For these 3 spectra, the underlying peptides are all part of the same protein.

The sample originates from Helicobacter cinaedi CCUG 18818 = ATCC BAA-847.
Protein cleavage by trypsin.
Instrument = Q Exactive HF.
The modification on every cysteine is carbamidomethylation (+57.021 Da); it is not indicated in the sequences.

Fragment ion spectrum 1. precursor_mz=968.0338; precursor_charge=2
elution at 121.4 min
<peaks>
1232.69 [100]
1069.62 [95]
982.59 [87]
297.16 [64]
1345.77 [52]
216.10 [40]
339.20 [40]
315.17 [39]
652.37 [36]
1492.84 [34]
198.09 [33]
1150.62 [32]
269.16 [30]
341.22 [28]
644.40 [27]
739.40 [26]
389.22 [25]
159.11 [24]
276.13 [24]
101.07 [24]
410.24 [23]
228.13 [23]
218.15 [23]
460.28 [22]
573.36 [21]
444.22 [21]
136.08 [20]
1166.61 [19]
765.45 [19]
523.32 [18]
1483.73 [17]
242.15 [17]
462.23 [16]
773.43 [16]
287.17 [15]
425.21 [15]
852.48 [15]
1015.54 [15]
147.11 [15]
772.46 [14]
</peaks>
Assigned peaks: y1 at 147.11, y2 at 218.15, y4 at 460.28, y5 at 573.36, y6 at 644.40, y7 at 772.46, y9 at 982.59, y10 at 1069.62, y11 at 1232.69, y12 at 1345.77, y13 at 1492.84, b3 at 216.10, b4 at 315.17, b3-H2O at 198.09, b4-H2O at 297.16, b5-H2O at 425.21, a2 at 101.07, a4 at 287.17, internal VQ at 228.13, internal LQ at 242.15, internal QF at 276.13, internal PLQ at 339.20, internal QFL at 389.22, internal PLQA at 410.24, internal SVQF at 462.23, internal PLQAL at 523.32, internal PLQALE at 652.37, imm Y at 136.08
First choice: GASVQFLYSPLQALEIAK - firm

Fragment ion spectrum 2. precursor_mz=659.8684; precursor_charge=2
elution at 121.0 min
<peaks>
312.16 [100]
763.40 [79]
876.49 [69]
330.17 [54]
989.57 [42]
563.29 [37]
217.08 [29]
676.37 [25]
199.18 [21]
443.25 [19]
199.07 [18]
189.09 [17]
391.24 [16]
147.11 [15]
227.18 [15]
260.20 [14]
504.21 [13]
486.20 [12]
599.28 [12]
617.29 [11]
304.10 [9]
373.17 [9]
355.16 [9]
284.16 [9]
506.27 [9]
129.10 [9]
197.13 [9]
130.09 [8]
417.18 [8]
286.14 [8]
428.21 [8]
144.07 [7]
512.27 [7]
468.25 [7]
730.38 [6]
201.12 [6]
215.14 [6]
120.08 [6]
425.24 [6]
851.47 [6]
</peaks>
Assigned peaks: y1 at 147.11, y2 at 260.20, y3 at 391.24, y4 at 506.27, y5 at 563.29, y6 at 676.37, y7 at 763.40, y8 at 876.49, y9 at 989.57, b2 at 217.08, b3 at 330.17, b4 at 443.25, y1-H2O at 129.10, y1-NH3 at 130.09, b2-H2O at 199.07, b3-H2O at 312.16, b4-H2O at 425.24, a2 at 189.09, internal TI-H2O at 197.13, internal IL-CO at 199.18, internal LS at 201.12, internal TI at 215.14, internal IL at 227.18, internal LGD at 286.14, internal GDM at 304.10, internal SLGD at 373.17, internal LGDM at 417.18
First choice: DTILLSLGDMIK - firm

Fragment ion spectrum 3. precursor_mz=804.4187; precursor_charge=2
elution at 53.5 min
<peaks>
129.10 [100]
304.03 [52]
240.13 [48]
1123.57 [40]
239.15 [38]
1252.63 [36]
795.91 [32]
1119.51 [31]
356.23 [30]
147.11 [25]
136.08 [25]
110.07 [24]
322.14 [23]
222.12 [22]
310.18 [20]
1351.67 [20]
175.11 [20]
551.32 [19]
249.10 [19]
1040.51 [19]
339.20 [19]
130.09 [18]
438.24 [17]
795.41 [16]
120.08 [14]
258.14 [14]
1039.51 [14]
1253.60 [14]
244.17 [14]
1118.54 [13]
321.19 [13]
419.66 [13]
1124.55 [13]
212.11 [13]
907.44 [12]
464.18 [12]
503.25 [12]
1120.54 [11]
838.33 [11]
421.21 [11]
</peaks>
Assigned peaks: y1 at 147.11, y2 at 310.18, y3 at 438.24, y4 at 551.32, y10 at 1123.57, y12 at 1351.67, b3 at 356.23, y1-H2O at 129.10, y1-NH3 at 130.09, y3-NH3 at 421.21, b2-H2O at 239.15, b2-NH3 at 240.13, b3-NH3 at 339.20, b10-H2O at 1039.51, p-H2O++ at 795.41, p-NH3++ at 795.91, imm Y at 136.08
First choice: QKVEGGSELEIQYK - firm

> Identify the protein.
Hydrogenase expression/formation protein (hypD, A0AAI8QGJ7).

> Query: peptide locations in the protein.
DTILLSLGDMIK (94-105), GASVQFLYSPLQALEIAK (120-137), QKVEGGSELEIQYK (246-259).

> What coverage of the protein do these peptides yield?
Sequence coverage is 12% (44 of 375 residues).